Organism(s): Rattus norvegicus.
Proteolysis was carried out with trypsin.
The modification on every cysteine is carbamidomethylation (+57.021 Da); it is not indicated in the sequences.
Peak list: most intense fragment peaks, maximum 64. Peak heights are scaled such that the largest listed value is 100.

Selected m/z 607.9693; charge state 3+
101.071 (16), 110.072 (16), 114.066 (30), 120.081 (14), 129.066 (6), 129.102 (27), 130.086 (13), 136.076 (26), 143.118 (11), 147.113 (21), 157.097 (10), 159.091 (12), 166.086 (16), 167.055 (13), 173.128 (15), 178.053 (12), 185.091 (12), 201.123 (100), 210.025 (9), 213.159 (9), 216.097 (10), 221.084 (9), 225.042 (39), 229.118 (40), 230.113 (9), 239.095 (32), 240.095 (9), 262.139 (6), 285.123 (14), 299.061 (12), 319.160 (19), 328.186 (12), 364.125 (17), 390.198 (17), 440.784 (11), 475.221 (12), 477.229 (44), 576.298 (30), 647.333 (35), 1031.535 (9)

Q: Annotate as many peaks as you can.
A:
147.113 y1 +K
262.139 y2 +D
319.160 y3 +G
390.198 y4 +A
477.229 y5 +S
576.298 y6 +V
647.333 y7 +A
1031.535 y11
229.118 b2 +DI
328.186 b3 +V
475.221 b4 +M[Oxidation]
129.102 y1-H2O
130.086 y1-NH3
230.113 y5-H2O++
201.123 a2
129.066 int. AG
157.097 int. SP-CO
185.091 int. SP
213.159 int. IV
216.097 int. QS
101.071 imm(Q)

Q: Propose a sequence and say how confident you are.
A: {"DIVM[Oxidation]TQSPSSLAVSAGDK": 0.99}

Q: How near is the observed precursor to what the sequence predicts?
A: Theoretical m/z 607.9681; mass error +1.9 ppm.

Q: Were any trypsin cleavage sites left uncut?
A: None present.